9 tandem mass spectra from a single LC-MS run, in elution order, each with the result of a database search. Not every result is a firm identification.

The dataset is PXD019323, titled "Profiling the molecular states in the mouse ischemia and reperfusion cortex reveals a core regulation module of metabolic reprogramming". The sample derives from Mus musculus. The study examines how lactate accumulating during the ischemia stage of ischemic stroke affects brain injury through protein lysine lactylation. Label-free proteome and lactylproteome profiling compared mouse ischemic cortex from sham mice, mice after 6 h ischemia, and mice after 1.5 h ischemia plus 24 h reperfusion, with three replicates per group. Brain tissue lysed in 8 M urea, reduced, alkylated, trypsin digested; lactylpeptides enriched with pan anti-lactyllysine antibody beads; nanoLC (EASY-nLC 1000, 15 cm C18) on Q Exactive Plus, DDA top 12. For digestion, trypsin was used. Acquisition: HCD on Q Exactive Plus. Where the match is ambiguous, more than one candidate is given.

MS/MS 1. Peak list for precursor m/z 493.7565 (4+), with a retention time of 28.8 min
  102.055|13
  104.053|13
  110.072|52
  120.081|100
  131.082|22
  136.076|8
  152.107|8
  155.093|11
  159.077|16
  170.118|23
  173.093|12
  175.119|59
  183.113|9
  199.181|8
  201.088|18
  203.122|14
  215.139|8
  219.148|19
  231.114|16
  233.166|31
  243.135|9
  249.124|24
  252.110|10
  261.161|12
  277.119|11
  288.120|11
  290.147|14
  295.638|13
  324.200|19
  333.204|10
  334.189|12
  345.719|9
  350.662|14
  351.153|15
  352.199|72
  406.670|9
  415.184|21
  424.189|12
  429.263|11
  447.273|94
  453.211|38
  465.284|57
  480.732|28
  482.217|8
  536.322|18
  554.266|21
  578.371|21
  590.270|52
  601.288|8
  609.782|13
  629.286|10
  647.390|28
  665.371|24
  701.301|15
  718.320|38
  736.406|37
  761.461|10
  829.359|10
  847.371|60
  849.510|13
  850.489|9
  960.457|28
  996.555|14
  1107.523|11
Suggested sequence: HK[+86.0368]LLSAEFLEQHYDR
Probability: 90%
Formula: C89H134N24O27; Calculated monoisotopic mass: 1970.9850 Da; Mass error: +6.0 ppm; Source protein: Calcium-binding protein 39 (Cab39, Q06138); Neutral mass: 1970.997 Da
Fragment annotation:
  102.055|13 = E immonium
  104.053|13 = none
  110.072|52 = H immonium
  120.081|100 = F immonium
  131.082|22 = internal SA-CO
  136.076|8 = Y immonium
  152.107|8 = none
  155.093|11 = none
  159.077|16 = internal SA
  170.118|23 = none
  173.093|12 = internal AE-CO
  175.119|59 = y1
  183.113|9 = none
  199.181|8 = none
  201.088|18 = internal AE
  203.122|14 = none
  215.139|8 = internal LE-CO
  219.148|19 = none
  231.114|16 = none
  233.166|31 = internal FL-CO
  243.135|9 = internal LE
  249.124|24 = internal EF-CO
  252.110|10 = none
  261.161|12 = internal FL
  277.119|11 = internal EF
  288.120|11 = internal SAE
  290.147|14 = y2
  295.638|13 = y4++
  324.200|19 = a2
  333.204|10 = b5++
  334.189|12 = b2-H2O
  345.719|9 = none
  350.662|14 = y5-H2O++
  351.153|15 = y5-NH3++
  352.199|72 = b2
  406.670|9 = none
  415.184|21 = y6-H2O++
  424.189|12 = y6++
  429.263|11 = none
  447.273|94 = b3-H2O
  453.211|38 = y3
  465.284|57 = b3
  480.732|28 = y7++
  482.217|8 = none
  536.322|18 = none
  554.266|21 = y8++
  578.371|21 = b4
  590.270|52 = y4
  601.288|8 = none
  609.782|13 = y9-H2O++
  629.286|10 = none
  647.390|28 = b5-H2O
  665.371|24 = none
  701.301|15 = y5-NH3
  718.320|38 = none
  736.406|37 = none
  761.461|10 = none
  829.359|10 = y6-H2O
  847.371|60 = y6
  849.510|13 = none
  850.489|9 = none
  960.457|28 = y7
  996.555|14 = none
  1107.523|11 = y8

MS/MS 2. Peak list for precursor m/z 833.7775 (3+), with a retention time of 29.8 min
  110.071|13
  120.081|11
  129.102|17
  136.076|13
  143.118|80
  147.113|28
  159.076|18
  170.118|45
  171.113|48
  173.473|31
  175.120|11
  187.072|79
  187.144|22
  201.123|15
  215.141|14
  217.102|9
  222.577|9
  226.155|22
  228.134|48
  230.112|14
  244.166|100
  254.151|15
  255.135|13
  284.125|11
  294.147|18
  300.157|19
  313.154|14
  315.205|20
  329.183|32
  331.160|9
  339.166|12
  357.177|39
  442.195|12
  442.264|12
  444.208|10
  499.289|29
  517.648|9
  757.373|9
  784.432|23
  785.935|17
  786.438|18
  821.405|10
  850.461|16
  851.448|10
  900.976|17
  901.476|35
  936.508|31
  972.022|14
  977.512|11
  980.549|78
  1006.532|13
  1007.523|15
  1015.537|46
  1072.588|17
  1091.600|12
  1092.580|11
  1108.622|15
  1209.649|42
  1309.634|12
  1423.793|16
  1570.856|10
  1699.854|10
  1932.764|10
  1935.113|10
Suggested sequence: GLGEISAATEFK[+86.0368]TQPVREPSAPK
Probability: 90%
Formula: C110H179N29O37; Calculated monoisotopic mass: 2498.3017 Da; Mass error: +3.6 ppm; Source protein: Neural cell adhesion molecule 1 (Ncam1, P13595); Neutral mass: 2498.311 Da
Fragment annotation:
  110.071|13 = none
  120.081|11 = F immonium
  129.102|17 = y1-H2O
  136.076|13 = none
  143.118|80 = a2
  147.113|28 = y1
  159.076|18 = internal SA
  170.118|45 = none
  171.113|48 = b2
  173.473|31 = none
  175.120|11 = none
  187.072|79 = internal GE
  187.144|22 = none
  201.123|15 = internal IS
  215.141|14 = none
  217.102|9 = none
  222.577|9 = none
  226.155|22 = y2-H2O
  228.134|48 = b3
  230.112|14 = internal TQ
  244.166|100 = y2
  254.151|15 = none
  255.135|13 = none
  284.125|11 = none
  294.147|18 = none
  300.157|19 = internal LGE
  313.154|14 = none
  315.205|20 = y3
  329.183|32 = a4
  331.160|9 = internal SAAT
  339.166|12 = b4-H2O
  357.177|39 = b4
  442.195|12 = none
  442.264|12 = none
  444.208|10 = none
  499.289|29 = y5
  517.648|9 = none
  757.373|9 = none
  784.432|23 = y7
  785.935|17 = y13++
  786.438|18 = y13++ M+1
  821.405|10 = none
  850.461|16 = y14++
  851.448|10 = none
  900.976|17 = y15++
  901.476|35 = y15++ M+1
  936.508|31 = b17++
  972.022|14 = y17++
  977.512|11 = none
  980.549|78 = y9
  1006.532|13 = y18-H2O++
  1007.523|15 = none
  1015.537|46 = y18++
  1072.588|17 = none
  1091.600|12 = y10-NH3
  1092.580|11 = none
  1108.622|15 = y10
  1209.649|42 = y11
  1309.634|12 = none
  1423.793|16 = y12
  1570.856|10 = y13
  1699.854|10 = none
  1932.764|10 = none
  1935.113|10 = none

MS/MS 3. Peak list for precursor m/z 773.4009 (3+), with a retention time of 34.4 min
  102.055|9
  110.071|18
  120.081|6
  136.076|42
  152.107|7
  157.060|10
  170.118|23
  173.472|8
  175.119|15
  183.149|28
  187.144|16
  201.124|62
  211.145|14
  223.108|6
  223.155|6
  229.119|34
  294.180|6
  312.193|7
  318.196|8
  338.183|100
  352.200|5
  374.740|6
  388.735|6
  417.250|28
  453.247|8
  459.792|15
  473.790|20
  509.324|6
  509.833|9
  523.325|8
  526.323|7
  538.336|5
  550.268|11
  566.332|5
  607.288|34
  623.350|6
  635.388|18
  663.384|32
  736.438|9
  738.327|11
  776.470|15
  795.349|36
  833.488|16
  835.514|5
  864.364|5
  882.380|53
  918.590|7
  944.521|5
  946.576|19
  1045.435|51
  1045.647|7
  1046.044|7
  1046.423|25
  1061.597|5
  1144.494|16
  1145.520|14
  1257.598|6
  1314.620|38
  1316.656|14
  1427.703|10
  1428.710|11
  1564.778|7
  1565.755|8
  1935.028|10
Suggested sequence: VEPITK[+86.0368]HIGLVYSGMGPDYR
Probability: 90%
Formula: C105H164N26O31S; Calculated monoisotopic mass: 2317.1777 Da; Mass error: +1.4 ppm; Source protein: Proteasome subunit alpha type-2 (Psma2, P49722); Neutral mass: 2317.181 Da
Fragment annotation:
  102.055|9 = E immonium
  110.071|18 = H immonium
  120.081|6 = none
  136.076|42 = Y immonium
  152.107|7 = none
  157.060|10 = none
  170.118|23 = none
  173.472|8 = none
  175.119|15 = y1
  183.149|28 = internal PI-CO
  187.144|16 = none
  201.124|62 = a2
  211.145|14 = internal PI
  223.108|6 = none
  223.155|6 = none
  229.119|34 = b2
  294.180|6 = internal PIT-H2O
  312.193|7 = internal PIT
  318.196|8 = none
  338.183|100 = y2
  352.200|5 = internal K[+86.0368]H
  374.740|6 = none
  388.735|6 = none
  417.250|28 = none
  453.247|8 = internal TK[+86.0368]H
  459.792|15 = none
  473.790|20 = none
  509.324|6 = none
  509.833|9 = none
  523.325|8 = none
  526.323|7 = internal PITK[+86.0368]
  538.336|5 = none
  550.268|11 = y4
  566.332|5 = internal ITK[+86.0368]H
  607.288|34 = y5
  623.350|6 = none
  635.388|18 = none
  663.384|32 = internal PITK[+86.0368]H
  736.438|9 = none
  738.327|11 = y6
  776.470|15 = internal PITK[+86.0368]HI
  795.349|36 = y7
  833.488|16 = none
  835.514|5 = none
  864.364|5 = y8-H2O
  882.380|53 = y8
  918.590|7 = none
  944.521|5 = none
  946.576|19 = none
  1045.435|51 = y9
  1045.647|7 = none
  1046.044|7 = none
  1046.423|25 = none
  1061.597|5 = b9
  1144.494|16 = none
  1145.520|14 = none
  1257.598|6 = y11
  1314.620|38 = y12
  1316.656|14 = none
  1427.703|10 = y13
  1428.710|11 = y13 M+1
  1564.778|7 = y14
  1565.755|8 = none
  1935.028|10 = none

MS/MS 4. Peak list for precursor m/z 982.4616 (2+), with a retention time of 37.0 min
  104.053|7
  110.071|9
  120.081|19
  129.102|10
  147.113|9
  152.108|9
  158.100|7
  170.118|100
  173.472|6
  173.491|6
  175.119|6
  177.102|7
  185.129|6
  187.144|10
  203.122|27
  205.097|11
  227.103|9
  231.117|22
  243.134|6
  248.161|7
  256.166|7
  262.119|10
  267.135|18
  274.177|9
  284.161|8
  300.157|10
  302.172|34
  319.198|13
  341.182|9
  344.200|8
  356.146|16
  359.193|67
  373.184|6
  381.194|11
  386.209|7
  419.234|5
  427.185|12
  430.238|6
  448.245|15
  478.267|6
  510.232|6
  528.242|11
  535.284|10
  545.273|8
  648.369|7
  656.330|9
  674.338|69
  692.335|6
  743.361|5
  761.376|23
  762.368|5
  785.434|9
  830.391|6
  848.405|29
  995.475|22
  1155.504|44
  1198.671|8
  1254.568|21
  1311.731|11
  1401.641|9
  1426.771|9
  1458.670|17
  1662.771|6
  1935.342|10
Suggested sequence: SK[+86.0368]GFGFVC[+57.0215]FSSPEEATK
Probability: 90%
Formula: C88H130N20O29S; Calculated monoisotopic mass: 1962.9033 Da; Mass error: +2.7 ppm; Neutral mass: 1962.909 Da
Fragment annotation:
  104.053|7 = none
  110.071|9 = none
  120.081|19 = F immonium
  129.102|10 = y1-H2O
  147.113|9 = y1
  152.108|9 = none
  158.100|7 = none
  170.118|100 = none
  173.472|6 = none
  173.491|6 = none
  175.119|6 = none
  177.102|7 = internal GF-CO
  185.129|6 = none
  187.144|10 = none
  203.122|27 = none
  205.097|11 = internal GF
  227.103|9 = internal PE
  231.117|22 = none
  243.134|6 = none
  248.161|7 = y2
  256.166|7 = none
  262.119|10 = internal GFG
  267.135|18 = none
  274.177|9 = a2
  284.161|8 = b2-H2O
  300.157|10 = none
  302.172|34 = b2
  319.198|13 = y3
  341.182|9 = b3-H2O
  344.200|8 = none
  356.146|16 = internal PEE
  359.193|67 = b3
  373.184|6 = none
  381.194|11 = none
  386.209|7 = none
  419.234|5 = none
  427.185|12 = internal PEEA
  430.238|6 = y4-H2O
  448.245|15 = y4
  478.267|6 = none
  510.232|6 = none
  528.242|11 = none
  535.284|10 = none
  545.273|8 = b5-H2O
  648.369|7 = none
  656.330|9 = y6-H2O
  674.338|69 = y6
  692.335|6 = b6-H2O
  743.361|5 = y7-H2O
  761.376|23 = y7
  762.368|5 = none
  785.434|9 = none
  830.391|6 = y8-H2O
  848.405|29 = y8
  995.475|22 = y9
  1155.504|44 = y10
  1198.671|8 = none
  1254.568|21 = y11
  1311.731|11 = none
  1401.641|9 = y12
  1426.771|9 = none
  1458.670|17 = y13
  1662.771|6 = y15
  1935.342|10 = none

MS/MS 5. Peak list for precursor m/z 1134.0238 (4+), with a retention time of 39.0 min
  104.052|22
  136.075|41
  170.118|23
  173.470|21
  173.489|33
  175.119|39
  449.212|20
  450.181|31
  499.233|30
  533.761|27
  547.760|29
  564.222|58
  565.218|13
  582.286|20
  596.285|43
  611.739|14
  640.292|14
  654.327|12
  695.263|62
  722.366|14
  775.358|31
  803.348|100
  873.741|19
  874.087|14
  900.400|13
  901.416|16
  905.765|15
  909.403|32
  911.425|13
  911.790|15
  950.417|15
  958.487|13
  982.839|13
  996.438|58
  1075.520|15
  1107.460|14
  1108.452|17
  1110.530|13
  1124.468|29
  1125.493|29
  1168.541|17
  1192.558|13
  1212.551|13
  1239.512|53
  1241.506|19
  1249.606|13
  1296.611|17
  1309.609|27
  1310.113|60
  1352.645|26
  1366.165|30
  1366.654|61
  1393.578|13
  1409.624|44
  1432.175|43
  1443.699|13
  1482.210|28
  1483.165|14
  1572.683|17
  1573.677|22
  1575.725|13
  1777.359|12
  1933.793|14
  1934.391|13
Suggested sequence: YGPQYGHPPPPPPPPDYGPHADSPVLMVYGLDQSK[+86.0368]MNC[+57.0215]DR
Probability: 90%
Formula: C203H294N52O61S3; Calculated monoisotopic mass: 4532.0664 Da; Mass error: -0.1 ppm; Source protein: Heterogeneous nuclear ribonucleoprotein L (Hnrnpl, Q8R081); Neutral mass: 4532.066 Da
Fragment annotation:
  104.052|22 = M immonium
  136.075|41 = Y immonium
  170.118|23 = none
  173.470|21 = none
  173.489|33 = none
  175.119|39 = y1
  449.212|20 = none
  450.181|31 = y3
  499.233|30 = b9++
  533.761|27 = none
  547.760|29 = b10++
  564.222|58 = y4
  565.218|13 = none
  582.286|20 = none
  596.285|43 = b11++
  611.739|14 = y9-NH3++
  640.292|14 = none
  654.327|12 = none
  695.263|62 = y5
  722.366|14 = none
  775.358|31 = a7
  803.348|100 = b7
  873.741|19 = y22+++
  874.087|14 = none
  900.400|13 = b8
  901.416|16 = none
  905.765|15 = none
  909.403|32 = y6
  911.425|13 = none
  911.790|15 = none
  950.417|15 = none
  958.487|13 = none
  982.839|13 = none
  996.438|58 = y7
  1075.520|15 = none
  1107.460|14 = y8-NH3
  1108.452|17 = none
  1110.530|13 = b21++
  1124.468|29 = y8
  1125.493|29 = none
  1168.541|17 = none
  1192.558|13 = none
  1212.551|13 = none
  1239.512|53 = y9
  1241.506|19 = none
  1249.606|13 = none
  1296.611|17 = none
  1309.609|27 = b25++
  1310.113|60 = y22++
  1352.645|26 = none
  1366.165|30 = b26++
  1366.654|61 = none
  1393.578|13 = none
  1409.624|44 = y11
  1432.175|43 = none
  1443.699|13 = none
  1482.210|28 = none
  1483.165|14 = none
  1572.683|17 = y12
  1573.677|22 = y12 M+1
  1575.725|13 = none
  1777.359|12 = none
  1933.793|14 = none
  1934.391|13 = y34++

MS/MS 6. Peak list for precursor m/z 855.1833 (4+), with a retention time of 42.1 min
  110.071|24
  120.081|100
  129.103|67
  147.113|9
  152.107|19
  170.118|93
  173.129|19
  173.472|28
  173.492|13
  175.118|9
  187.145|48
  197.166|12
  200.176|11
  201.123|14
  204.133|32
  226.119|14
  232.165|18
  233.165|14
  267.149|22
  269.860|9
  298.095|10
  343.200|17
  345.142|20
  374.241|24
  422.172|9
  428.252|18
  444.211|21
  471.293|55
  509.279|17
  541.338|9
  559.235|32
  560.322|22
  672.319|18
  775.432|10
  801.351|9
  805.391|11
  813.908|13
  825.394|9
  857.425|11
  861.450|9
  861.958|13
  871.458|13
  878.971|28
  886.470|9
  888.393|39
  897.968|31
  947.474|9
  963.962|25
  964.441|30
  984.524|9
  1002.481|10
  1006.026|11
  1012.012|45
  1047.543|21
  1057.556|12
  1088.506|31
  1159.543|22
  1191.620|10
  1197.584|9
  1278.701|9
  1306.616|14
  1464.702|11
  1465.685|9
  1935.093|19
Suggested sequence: KVITAFN[+0.9840]EGLNHLDSLK[+72.0211]GTFASLSELHC[+57.0215]DK
Probability: 35%
Could also be: something else - 65%
Neutral mass: 3416.704 Da
Fragment annotation:
  110.071|24 = H immonium
  120.081|100 = F immonium
  129.103|67 = y1-H2O
  147.113|9 = y1
  152.107|19 = none
  170.118|93 = none
  173.129|19 = none
  173.472|28 = none
  173.492|13 = none
  175.118|9 = none
  187.145|48 = none
  197.166|12 = none
  200.176|11 = a2
  201.123|14 = none
  204.133|32 = none
  226.119|14 = none
  232.165|18 = none
  233.165|14 = none
  267.149|22 = none
  269.860|9 = none
  298.095|10 = none
  343.200|17 = none
  345.142|20 = none
  374.241|24 = none
  422.172|9 = y3
  428.252|18 = none
  444.211|21 = none
  471.293|55 = none
  509.279|17 = none
  541.338|9 = none
  559.235|32 = y4
  560.322|22 = none
  672.319|18 = y5
  775.432|10 = b7
  801.351|9 = y6
  805.391|11 = none
  813.908|13 = none
  825.394|9 = none
  857.425|11 = none
  861.450|9 = none
  861.958|13 = none
  871.458|13 = none
  878.971|28 = none
  886.470|9 = b8-H2O
  888.393|39 = y7
  897.968|31 = none
  947.474|9 = none
  963.962|25 = none
  964.441|30 = none
  984.524|9 = none
  1002.481|10 = none
  1006.026|11 = b18++
  1012.012|45 = none
  1047.543|21 = b19-H2O++
  1057.556|12 = b10-NH3
  1088.506|31 = y9
  1159.543|22 = y10
  1191.620|10 = none
  1197.584|9 = none
  1278.701|9 = none
  1306.616|14 = y11
  1464.702|11 = y13
  1465.685|9 = none
  1935.093|19 = none

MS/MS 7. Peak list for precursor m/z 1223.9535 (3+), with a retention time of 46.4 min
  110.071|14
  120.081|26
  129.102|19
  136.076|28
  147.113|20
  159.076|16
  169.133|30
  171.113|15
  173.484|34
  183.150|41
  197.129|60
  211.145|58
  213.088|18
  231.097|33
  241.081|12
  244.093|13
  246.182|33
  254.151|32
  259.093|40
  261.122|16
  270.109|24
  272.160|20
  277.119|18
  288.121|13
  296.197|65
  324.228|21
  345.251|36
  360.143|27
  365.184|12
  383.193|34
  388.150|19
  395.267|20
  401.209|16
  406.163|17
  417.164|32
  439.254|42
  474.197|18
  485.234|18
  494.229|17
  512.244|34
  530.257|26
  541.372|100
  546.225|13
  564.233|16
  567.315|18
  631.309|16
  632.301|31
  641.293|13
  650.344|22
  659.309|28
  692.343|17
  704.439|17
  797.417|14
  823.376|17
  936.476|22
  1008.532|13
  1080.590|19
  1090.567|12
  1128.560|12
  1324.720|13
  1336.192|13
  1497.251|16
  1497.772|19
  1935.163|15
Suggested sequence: LGTEEFPLIDQTFYPNHK[+86.0368]EMLSSTTYPVVVK
Probability: 35%
Could also be: something else - 65%
Neutral mass: 3668.839 Da
Fragment annotation:
  110.071|14 = H immonium
  120.081|26 = F immonium
  129.102|19 = y1-H2O
  136.076|28 = Y immonium
  147.113|20 = y1
  159.076|16 = none
  169.133|30 = none
  171.113|15 = b2
  173.484|34 = none
  183.150|41 = none
  197.129|60 = none
  211.145|58 = none
  213.088|18 = none
  231.097|33 = none
  241.081|12 = none
  244.093|13 = none
  246.182|33 = y2
  254.151|32 = b3-H2O
  259.093|40 = none
  261.122|16 = none
  270.109|24 = internal GTE-H2O
  272.160|20 = b3
  277.119|18 = none
  288.121|13 = internal GTE
  296.197|65 = internal PVV
  324.228|21 = internal PLI
  345.251|36 = y3
  360.143|27 = internal TEE
  365.184|12 = none
  383.193|34 = b4-H2O
  388.150|19 = internal EEF-H2O
  395.267|20 = internal PVVV
  401.209|16 = b4
  406.163|17 = internal EEF
  417.164|32 = internal GTEE
  439.254|42 = internal PLID
  474.197|18 = none
  485.234|18 = none
  494.229|17 = none
  512.244|34 = b5-H2O
  530.257|26 = none
  541.372|100 = y5
  546.225|13 = none
  564.233|16 = none
  567.315|18 = internal PLIDQ
  631.309|16 = none
  632.301|31 = none
  641.293|13 = none
  650.344|22 = none
  659.309|28 = b6-H2O
  692.343|17 = none
  704.439|17 = y6
  797.417|14 = none
  823.376|17 = internal PNHK[+86.0368]EM
  936.476|22 = none
  1008.532|13 = y17++
  1080.590|19 = y10
  1090.567|12 = none
  1128.560|12 = none
  1324.720|13 = y12
  1336.192|13 = none
  1497.251|16 = y25++
  1497.772|19 = none
  1935.163|15 = none

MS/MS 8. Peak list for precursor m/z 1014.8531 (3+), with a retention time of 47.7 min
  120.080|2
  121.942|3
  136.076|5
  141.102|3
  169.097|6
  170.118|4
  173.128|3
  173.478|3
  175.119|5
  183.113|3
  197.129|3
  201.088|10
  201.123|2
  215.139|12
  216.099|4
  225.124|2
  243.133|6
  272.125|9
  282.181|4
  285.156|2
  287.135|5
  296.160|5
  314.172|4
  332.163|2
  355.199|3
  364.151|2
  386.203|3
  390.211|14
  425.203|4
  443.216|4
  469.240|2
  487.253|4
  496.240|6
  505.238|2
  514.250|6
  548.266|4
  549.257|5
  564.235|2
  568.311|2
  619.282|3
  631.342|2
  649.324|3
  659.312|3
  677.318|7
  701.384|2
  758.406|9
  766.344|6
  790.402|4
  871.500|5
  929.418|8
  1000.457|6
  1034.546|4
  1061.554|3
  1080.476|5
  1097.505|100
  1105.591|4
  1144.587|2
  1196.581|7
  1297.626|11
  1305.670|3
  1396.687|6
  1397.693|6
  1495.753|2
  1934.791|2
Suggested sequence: EIAEAYLGK[+86.0368]TVTNAVVTVPAYFNDSQR
Probability: 90%
Formula: C136H212N34O45; Calculated monoisotopic mass: 3041.5346 Da; Mass error: +0.9 ppm; Source protein: Heat shock cognate 71 kDa protein (Hspa8, P63017); Neutral mass: 3041.537 Da
Fragment annotation:
  120.080|2 = F immonium
  121.942|3 = none
  136.076|5 = Y immonium
  141.102|3 = internal PA-CO
  169.097|6 = internal PA
  170.118|4 = none
  173.128|3 = internal TV-CO
  173.478|3 = none
  175.119|5 = y1
  183.113|3 = internal TV-H2O
  197.129|3 = internal VP
  201.088|10 = internal AE
  201.123|2 = internal TV
  215.139|12 = a2
  216.099|4 = internal TN
  225.124|2 = b2-H2O
  243.133|6 = b2
  272.125|9 = internal AEA
  282.181|4 = none
  285.156|2 = internal NAV
  287.135|5 = internal TNA
  296.160|5 = b3-H2O
  314.172|4 = b3
  332.163|2 = internal PAY
  355.199|3 = none
  364.151|2 = internal EAY
  386.203|3 = internal VTNA
  390.211|14 = y3
  425.203|4 = b4-H2O
  443.216|4 = b4
  469.240|2 = none
  487.253|4 = none
  496.240|6 = b5-H2O
  505.238|2 = y4
  514.250|6 = b5
  548.266|4 = none
  549.257|5 = y9++
  564.235|2 = none
  568.311|2 = none
  619.282|3 = y5
  631.342|2 = b11++
  649.324|3 = y11++
  659.312|3 = b6-H2O
  677.318|7 = b6
  701.384|2 = none
  758.406|9 = none
  766.344|6 = y6
  790.402|4 = b7
  871.500|5 = none
  929.418|8 = y7
  1000.457|6 = y8
  1034.546|4 = none
  1061.554|3 = b9
  1080.476|5 = y9-NH3
  1097.505|100 = y9
  1105.591|4 = none
  1144.587|2 = b10-H2O
  1196.581|7 = y10
  1297.626|11 = y11
  1305.670|3 = none
  1396.687|6 = y12
  1397.693|6 = y12 M+1
  1495.753|2 = y13
  1934.791|2 = none

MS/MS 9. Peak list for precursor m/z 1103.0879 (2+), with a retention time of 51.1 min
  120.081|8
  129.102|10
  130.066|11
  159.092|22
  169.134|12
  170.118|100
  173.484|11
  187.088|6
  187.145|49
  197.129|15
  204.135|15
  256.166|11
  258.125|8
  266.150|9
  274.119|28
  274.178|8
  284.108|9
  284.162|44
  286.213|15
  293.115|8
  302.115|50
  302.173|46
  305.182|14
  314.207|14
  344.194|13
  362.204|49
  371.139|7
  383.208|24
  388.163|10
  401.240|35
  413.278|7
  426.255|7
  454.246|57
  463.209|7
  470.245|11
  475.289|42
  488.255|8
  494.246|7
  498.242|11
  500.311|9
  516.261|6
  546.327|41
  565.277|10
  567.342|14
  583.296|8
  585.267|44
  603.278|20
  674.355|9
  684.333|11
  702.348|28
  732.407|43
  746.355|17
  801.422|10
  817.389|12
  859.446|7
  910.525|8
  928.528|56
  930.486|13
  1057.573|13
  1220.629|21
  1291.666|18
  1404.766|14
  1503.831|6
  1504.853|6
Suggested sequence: DWSK[+86.0368]VVLAYEPVWAIGTGK
Probability: 90%
Formula: C105H157N23O29; Calculated monoisotopic mass: 2204.1518 Da; Mass error: +4.3 ppm; Source protein: Triosephosphate isomerase (Tpi1, P17751); Neutral mass: 2204.161 Da
Fragment annotation:
  120.081|8 = none
  129.102|10 = y1-H2O
  130.066|11 = none
  159.092|22 = W immonium
  169.134|12 = internal PV-CO
  170.118|100 = none
  173.484|11 = none
  187.088|6 = none
  187.145|49 = none
  197.129|15 = internal PV
  204.135|15 = y2
  256.166|11 = none
  258.125|8 = internal WA
  266.150|9 = none
  274.119|28 = a2
  274.178|8 = internal SK[+86.0368]-CO
  284.108|9 = b2-H2O
  284.162|44 = internal SK[+86.0368]-H2O
  286.213|15 = internal K[+86.0368]V-CO
  293.115|8 = internal YE
  302.115|50 = b2
  302.173|46 = internal SK[+86.0368]
  305.182|14 = y3
  314.207|14 = internal K[+86.0368]V
  344.194|13 = y4-H2O
  362.204|49 = y4
  371.139|7 = b3-H2O
  383.208|24 = internal PVW
  388.163|10 = none
  401.240|35 = internal SK[+86.0368]V
  413.278|7 = internal K[+86.0368]VV
  426.255|7 = none
  454.246|57 = internal PVWA
  463.209|7 = none
  470.245|11 = none
  475.289|42 = y5
  488.255|8 = internal WSK[+86.0368]
  494.246|7 = none
  498.242|11 = none
  500.311|9 = internal SK[+86.0368]VV
  516.261|6 = none
  546.327|41 = y6
  565.277|10 = none
  567.342|14 = none
  583.296|8 = none
  585.267|44 = b4-H2O
  603.278|20 = b4
  674.355|9 = a5
  684.333|11 = b5-H2O
  702.348|28 = b5
  732.407|43 = y7
  746.355|17 = none
  801.422|10 = b6
  817.389|12 = none
  859.446|7 = none
  910.525|8 = y9-H2O
  928.528|56 = y9
  930.486|13 = none
  1057.573|13 = y10
  1220.629|21 = y11
  1291.666|18 = y12
  1404.766|14 = y13
  1503.831|6 = y14
  1504.853|6 = none